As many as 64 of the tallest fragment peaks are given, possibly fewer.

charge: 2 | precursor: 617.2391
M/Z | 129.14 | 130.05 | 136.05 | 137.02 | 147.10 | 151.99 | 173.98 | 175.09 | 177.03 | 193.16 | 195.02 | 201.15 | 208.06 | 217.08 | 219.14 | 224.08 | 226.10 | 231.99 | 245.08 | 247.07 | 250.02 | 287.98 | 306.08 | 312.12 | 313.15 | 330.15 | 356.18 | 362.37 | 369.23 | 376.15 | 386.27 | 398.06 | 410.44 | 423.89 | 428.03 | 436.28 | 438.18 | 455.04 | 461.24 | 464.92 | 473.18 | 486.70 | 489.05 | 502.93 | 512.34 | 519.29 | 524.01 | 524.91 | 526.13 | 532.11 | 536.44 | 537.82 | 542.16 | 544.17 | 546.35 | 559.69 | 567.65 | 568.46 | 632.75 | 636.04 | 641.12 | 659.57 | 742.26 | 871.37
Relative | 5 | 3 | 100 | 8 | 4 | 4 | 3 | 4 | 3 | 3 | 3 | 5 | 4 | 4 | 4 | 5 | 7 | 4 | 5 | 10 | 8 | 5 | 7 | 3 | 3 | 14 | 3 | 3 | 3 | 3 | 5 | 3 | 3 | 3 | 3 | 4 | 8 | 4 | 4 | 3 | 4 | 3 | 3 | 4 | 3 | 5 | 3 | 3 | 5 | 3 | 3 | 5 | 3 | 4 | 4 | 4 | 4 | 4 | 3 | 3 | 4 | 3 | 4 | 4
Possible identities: unassigned
Neutral mass: 1232.464 Da

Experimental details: Species of origin: Mus musculus. Sample conditions: material: endothelial cells; extract: phosphopeptide enrichment, TiO2. The spectra were recorded on Orbitrap Fusion Lumos. Fragment m/z values are accurate only to about 0.5.